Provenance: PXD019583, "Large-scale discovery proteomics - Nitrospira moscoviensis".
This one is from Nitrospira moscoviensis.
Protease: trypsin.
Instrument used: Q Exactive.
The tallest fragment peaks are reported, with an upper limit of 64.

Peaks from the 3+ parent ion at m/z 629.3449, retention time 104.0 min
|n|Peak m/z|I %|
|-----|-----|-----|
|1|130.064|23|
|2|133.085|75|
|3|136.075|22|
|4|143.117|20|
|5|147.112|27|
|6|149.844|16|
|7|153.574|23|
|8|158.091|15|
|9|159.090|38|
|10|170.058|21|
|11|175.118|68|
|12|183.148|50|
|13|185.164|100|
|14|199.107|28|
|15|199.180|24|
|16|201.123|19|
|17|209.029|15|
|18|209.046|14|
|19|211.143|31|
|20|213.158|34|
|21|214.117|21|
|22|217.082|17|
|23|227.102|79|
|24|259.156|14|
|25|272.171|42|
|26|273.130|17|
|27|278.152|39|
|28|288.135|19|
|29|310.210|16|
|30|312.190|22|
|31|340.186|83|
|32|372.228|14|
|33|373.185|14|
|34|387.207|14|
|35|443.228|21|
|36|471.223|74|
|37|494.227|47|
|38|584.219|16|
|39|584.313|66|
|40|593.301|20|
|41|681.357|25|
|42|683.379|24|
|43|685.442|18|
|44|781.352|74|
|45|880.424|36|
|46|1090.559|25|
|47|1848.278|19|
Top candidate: IVPEIMIPLVGMVSEMK
Est. probability: 99%
Calculated mass: 1885.0127 Da | Precursor mass error: +0.1 ppm | Intensity explained: 43% | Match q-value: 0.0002 | Stretches of unproven order: I1-V2, E4-M6, P8-L9, G11-M12, S14-E15
Assigned peaks:
m/z 147.112: y1
m/z 278.152: y2
m/z 494.227: y4
m/z 593.301: y5
m/z 781.352: y7
m/z 880.424: y8
m/z 1090.559: y10
m/z 213.158: b2
m/z 310.210: b3
m/z 683.379: b6
m/z 185.164: a2
m/z 288.135: int(VGM)
m/z 340.186: int(PEI)
m/z 387.207: int(VGMV)
m/z 471.223: int(PEIM)
m/z 681.357: int(PEIMIP)